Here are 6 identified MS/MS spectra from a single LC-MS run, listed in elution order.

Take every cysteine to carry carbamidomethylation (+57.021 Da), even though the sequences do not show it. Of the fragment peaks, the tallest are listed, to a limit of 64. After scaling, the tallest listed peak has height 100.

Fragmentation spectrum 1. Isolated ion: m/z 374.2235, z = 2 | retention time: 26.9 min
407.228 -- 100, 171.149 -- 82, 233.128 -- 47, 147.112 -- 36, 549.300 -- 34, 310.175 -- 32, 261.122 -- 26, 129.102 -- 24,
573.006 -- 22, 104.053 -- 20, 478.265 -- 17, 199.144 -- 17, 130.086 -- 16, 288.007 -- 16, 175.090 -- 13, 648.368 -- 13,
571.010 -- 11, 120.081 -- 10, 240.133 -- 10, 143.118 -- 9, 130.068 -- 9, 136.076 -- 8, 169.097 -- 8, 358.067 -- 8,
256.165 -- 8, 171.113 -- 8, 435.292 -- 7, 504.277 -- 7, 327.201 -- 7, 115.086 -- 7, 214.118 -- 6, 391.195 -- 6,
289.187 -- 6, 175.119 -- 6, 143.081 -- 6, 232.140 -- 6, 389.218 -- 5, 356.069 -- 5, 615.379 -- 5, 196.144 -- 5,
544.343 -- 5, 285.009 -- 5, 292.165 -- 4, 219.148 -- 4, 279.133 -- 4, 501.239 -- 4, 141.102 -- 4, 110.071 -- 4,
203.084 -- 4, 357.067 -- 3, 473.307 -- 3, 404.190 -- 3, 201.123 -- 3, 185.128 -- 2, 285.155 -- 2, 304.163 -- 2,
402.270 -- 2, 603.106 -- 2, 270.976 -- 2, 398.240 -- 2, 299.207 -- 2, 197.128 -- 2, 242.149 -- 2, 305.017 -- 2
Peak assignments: 147.112 -> y1 +K; 310.175 -> y2 +Y; 407.228 -> y3 +P; 478.265 -> y4 +A; 549.300 -> y5 +A; 648.368 -> y6 +V; 199.144 -> b2 +VV; 129.102 -> y1-18; 130.086 -> y1-17; 292.165 -> y2-18; 389.218 -> y3-18; 171.149 -> a2; 115.086 -> int. AA-28; 141.102 -> int. AP-28; 143.081 -> int. AA; 143.118 -> int. VA-28; 169.097 -> int. AP; 171.113 -> int. VA; 233.128 -> int. PY-28; 240.133 -> int. AAP; 242.149 -> int. VAA; 261.122 -> int. PY; 136.076 -> immonium Y
Leading candidate: VVAAPYK
Assignment confidence: very high, 99%
Also possible: nothing close
Modifications: none; Mass error: -0.3 ppm; From protein: Endonuclease/exonuclease/phosphatase domain-containing protein (HMPREF9195_00879, A0AA87NV39); Protein positions: 494-500
Probable co-eluting peptide: MAAALAAK (2+), giving 203.084 -> b2; 289.187 -> y3; 402.270 -> y4; 473.307 -> y5; 544.343 -> y6; 615.379 -> y7

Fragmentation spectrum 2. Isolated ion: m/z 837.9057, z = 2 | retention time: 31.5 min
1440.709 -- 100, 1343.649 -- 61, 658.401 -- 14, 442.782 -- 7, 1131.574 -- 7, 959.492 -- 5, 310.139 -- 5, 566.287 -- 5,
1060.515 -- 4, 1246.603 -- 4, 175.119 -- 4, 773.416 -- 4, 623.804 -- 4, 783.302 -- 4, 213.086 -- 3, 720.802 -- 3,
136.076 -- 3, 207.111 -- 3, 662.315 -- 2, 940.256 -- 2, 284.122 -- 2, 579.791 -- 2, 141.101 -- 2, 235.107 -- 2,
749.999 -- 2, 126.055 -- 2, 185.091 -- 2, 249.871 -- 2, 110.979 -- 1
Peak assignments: 175.119 -> y1 +R; 658.401 -> y5; 773.416 -> y6 +D; 959.492 -> y8 +GE; 1131.574 -> y10 +AT; 566.287 -> y10^2+; 1246.603 -> y11 +D; 623.804 -> y11^2+; 1343.649 -> y12 +P; 1440.709 -> y13 +P; 235.107 -> b2 +YA; 207.111 -> a2; 185.091 -> int. PD-28; 213.086 -> int. PD; 284.122 -> int. PDA; 310.139 -> int. PPD; 136.076 -> immonium Y
Leading candidate: YAPPDATGEDKNQLR
Assignment confidence: very high, 99%
Also possible: nothing close
Modifications: none; Mass error: -2.4 ppm; From protein: Uncharacterized protein (HMPREF9195_00888, A0AA87NR89); Protein positions: 80-94

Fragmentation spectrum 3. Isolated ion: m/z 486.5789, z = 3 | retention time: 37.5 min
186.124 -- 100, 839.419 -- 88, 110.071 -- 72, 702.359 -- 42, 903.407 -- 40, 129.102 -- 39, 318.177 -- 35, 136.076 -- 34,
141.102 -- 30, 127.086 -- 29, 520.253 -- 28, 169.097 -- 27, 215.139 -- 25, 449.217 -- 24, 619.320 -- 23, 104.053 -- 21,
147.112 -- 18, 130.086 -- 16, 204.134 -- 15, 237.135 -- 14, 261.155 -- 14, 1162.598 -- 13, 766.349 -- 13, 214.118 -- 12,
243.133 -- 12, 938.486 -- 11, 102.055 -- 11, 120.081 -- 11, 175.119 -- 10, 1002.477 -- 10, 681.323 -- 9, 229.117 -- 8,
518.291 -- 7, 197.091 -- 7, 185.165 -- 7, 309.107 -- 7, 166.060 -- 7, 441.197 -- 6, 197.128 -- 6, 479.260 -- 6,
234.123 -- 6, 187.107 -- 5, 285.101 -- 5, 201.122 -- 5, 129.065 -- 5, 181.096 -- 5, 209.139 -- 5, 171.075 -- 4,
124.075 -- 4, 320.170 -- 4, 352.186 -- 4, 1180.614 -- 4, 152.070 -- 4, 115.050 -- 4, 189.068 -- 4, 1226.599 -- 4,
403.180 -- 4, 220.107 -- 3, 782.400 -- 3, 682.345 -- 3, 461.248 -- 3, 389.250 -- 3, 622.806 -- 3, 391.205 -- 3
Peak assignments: 147.112 -> y1 +K; 204.134 -> y2 +G; 261.155 -> y3 +G; 318.177 -> y4 +G; 449.217 -> y5 +M; 520.253 -> y6 +A; 619.320 -> y7 +V; 766.349 -> y8 +M(+15.99); 903.407 -> y9 +H; 1002.477 -> y10 +V; 622.806 -> y12^2+ +EI; 214.118 -> b2 +NV; 938.486 -> b8; 129.102 -> y1-18; 130.086 -> y1-17; 187.107 -> y2-17; 702.359 -> y8-64; 1180.614 -> y12-64; 1226.599 -> y12-18; 197.091 -> b2-17; 186.124 -> a2; 115.050 -> int. GG; 201.122 -> int. VE-28; 209.139 -> int. VH-28; 215.139 -> int. EI-28; 229.117 -> int. VE; 237.135 -> int. VH; 243.133 -> int. EI; 285.101 -> int. HM(+15.99); 479.260 -> int. EIVH; 102.055 -> immonium E; 104.053 -> immonium M; 110.071 -> immonium H
Leading candidate: NVEIVHM(+15.99)VAMGGGK
Assignment confidence: very high, 99%
Also possible: nothing close
Modifications: oxidation on M7; Mass error: -1.2 ppm; From protein: 4-hydroxybutyrate CoA-transferase (HMPREF9195_01873, A0AA87NTL5); Protein positions: 53-66
Probable co-eluting peptide: MGTYELTR (2+), giving 175.119 -> y1; 189.068 -> b2; 389.250 -> y3; 518.291 -> y4; 782.400 -> y6; 839.419 -> y7

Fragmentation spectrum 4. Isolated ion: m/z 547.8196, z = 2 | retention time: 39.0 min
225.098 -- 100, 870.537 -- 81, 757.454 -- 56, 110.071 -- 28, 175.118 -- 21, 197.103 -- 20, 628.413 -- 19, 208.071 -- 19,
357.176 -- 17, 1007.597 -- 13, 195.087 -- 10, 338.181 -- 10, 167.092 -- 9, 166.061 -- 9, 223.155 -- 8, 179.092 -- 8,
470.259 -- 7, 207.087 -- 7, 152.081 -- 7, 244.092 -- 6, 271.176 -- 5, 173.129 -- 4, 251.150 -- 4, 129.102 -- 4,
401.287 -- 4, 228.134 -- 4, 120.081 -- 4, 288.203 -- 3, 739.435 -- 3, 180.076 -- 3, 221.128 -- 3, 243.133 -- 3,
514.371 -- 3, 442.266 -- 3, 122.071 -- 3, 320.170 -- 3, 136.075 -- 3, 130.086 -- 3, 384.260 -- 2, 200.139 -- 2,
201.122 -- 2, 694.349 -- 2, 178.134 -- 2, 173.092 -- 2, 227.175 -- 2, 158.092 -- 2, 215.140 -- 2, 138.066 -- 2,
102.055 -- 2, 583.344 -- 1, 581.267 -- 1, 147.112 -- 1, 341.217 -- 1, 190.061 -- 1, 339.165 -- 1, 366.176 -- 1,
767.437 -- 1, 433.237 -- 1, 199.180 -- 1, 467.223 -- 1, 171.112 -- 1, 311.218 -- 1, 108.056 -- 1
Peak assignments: 175.118 -> y1 +R; 288.203 -> y2 +I; 401.287 -> y3 +I; 514.371 -> y4 +I; 628.413 -> y5 +N; 757.454 -> y6 +E; 870.537 -> y7 +I; 1007.597 -> y8 +H; 225.098 -> b2 +SH; 338.181 -> b3 +I; 467.223 -> b4 +E; 581.267 -> b5 +N; 694.349 -> b6 +I; 158.092 -> y1-17; 271.176 -> y2-17; 384.260 -> y3-17; 207.087 -> b2-18; 320.170 -> b3-18; 339.165 -> b6-17^2+; 197.103 -> a2; 199.180 -> int. II-28; 200.139 -> int. NI-28; 215.140 -> int. IE-28; 223.155 -> int. HI-28; 227.175 -> int. II; 228.134 -> int. NI; 243.133 -> int. IE; 244.092 -> int. EN; 251.150 -> int. HI; 341.217 -> int. NII; 357.176 -> int. IEN; 470.259 -> int. IENI; 102.055 -> immonium E; 110.071 -> immonium H
Leading candidate: SHIENIIIR
Assignment confidence: very high, 99%
Also possible: nothing close
Modifications: none; Mass error: +0.2 ppm; From protein: Outer membrane protein assembly factor BamA (HMPREF9195_01345, A0AA87NRY2); Protein positions: 357-365

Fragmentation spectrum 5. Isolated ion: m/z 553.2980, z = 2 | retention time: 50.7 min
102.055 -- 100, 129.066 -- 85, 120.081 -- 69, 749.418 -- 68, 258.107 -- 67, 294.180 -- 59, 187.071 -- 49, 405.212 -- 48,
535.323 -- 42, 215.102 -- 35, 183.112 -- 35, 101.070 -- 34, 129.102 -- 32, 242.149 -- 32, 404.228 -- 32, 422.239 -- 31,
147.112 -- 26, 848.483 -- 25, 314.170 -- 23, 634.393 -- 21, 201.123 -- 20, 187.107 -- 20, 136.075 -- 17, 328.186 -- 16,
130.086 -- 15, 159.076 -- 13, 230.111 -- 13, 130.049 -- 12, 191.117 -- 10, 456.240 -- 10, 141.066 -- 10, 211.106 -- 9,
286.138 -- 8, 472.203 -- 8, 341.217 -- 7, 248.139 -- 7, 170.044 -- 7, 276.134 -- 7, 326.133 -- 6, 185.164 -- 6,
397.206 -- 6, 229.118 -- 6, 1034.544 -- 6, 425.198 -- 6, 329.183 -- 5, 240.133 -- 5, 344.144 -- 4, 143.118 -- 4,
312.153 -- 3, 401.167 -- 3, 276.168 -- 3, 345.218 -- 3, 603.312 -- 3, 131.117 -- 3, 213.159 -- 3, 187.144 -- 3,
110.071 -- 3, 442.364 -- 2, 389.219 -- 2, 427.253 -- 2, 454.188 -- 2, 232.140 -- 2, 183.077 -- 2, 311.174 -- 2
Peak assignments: 147.112 -> y1 +K; 294.180 -> y2 +F; 422.239 -> y3 +Q; 535.323 -> y4 +I; 634.393 -> y5 +V; 749.418 -> y6 +D; 848.483 -> y7 +V; 1034.544 -> y9 +GE; 129.066 -> b2 +AG; 258.107 -> b3 +E; 472.203 -> b5 +VD; 129.102 -> y1-18; 130.086 -> y1-17; 276.168 -> y2-18; 404.228 -> y3-18; 405.212 -> y3-17; 454.188 -> b5-18; 101.070 -> a2; 230.111 -> a3; 159.076 -> int. GE-28; 185.164 -> int. VI-28; 187.071 -> int. GE; 187.107 -> int. VD-28; 201.123 -> int. EV-28; 211.106 -> int. EV-18; 213.159 -> int. VI; 215.102 -> int. VD; 229.118 -> int. EV; 242.149 -> int. IQ; 248.139 -> int. QF-28; 276.134 -> int. QF; 286.138 -> int. GEV; 314.170 -> int. VDV; 326.133 -> int. EVD-18; 328.186 -> int. DVI; 341.217 -> int. VIQ; 344.144 -> int. EVD; 389.219 -> int. IQF; 401.167 -> int. GEVD; 427.253 -> int. VDVI; 102.055 -> immonium E; 120.081 -> immonium F
Leading candidate: AGEVDVIQFK
Assignment confidence: very high, 99%
Also possible: nothing close
Modifications: none; Mass error: -0.1 ppm; From protein: Solute-binding protein family 5 domain-containing protein (HMPREF9195_01701, A0AA87NNS8); Protein positions: 285-294

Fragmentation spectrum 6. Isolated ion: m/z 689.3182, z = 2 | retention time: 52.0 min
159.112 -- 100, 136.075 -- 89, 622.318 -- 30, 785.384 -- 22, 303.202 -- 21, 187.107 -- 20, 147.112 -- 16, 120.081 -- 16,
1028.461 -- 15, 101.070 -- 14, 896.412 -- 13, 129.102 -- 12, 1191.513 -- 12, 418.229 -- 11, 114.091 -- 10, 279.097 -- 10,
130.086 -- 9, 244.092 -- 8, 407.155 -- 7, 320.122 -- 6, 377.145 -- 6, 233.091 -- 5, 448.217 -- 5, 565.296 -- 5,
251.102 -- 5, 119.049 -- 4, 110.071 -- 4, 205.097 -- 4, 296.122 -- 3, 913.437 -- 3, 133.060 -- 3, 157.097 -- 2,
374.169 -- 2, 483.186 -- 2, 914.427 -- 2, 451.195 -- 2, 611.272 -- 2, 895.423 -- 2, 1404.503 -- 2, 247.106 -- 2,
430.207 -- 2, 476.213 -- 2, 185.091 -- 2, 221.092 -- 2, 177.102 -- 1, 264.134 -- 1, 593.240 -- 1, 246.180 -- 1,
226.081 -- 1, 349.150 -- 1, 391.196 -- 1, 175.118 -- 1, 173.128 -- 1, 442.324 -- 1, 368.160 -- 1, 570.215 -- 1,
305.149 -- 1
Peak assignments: 147.112 -> y1 +K; 246.180 -> y2 +V; 303.202 -> y3 +G; 418.229 -> y4 +D; 565.296 -> y5 +F; 622.318 -> y6 +G; 785.384 -> y7 +Y; 913.437 -> y8 +Q; 1028.461 -> y9 +D; 187.107 -> b2 +SV; 129.102 -> y1-18; 130.086 -> y1-17; 895.423 -> y8-18; 896.412 -> y8-17; 448.217 -> y8-18^2+; 159.112 -> a2; 157.097 -> int. GV; 177.102 -> int. GF-28; 205.097 -> int. GF; 221.092 -> int. YG; 244.092 -> int. DQ; 251.102 -> int. YD-28; 279.097 -> int. YD; 320.122 -> int. GFD; 349.150 -> int. QYG; 368.160 -> int. YGF; 377.145 -> int. GFDG; 407.155 -> int. YDQ; 483.186 -> int. YGFD; 570.215 -> int. YDQY; 101.070 -> immonium Q; 120.081 -> immonium F; 136.075 -> immonium Y
Leading candidate: SVYDQYGFDGVK
Assignment confidence: very high, 99%
Also possible: nothing close
Modifications: none; Mass error: -2.2 ppm; From protein: Chaperone protein DnaJ (dnaJ, A0AA87TFE9); Protein positions: 64-75

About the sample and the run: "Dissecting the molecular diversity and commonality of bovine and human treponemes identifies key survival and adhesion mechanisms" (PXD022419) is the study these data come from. Conditions of this sample: material: cell pellet. Proteins were digested with trypsin. For these measurements the instrument was Q Exactive.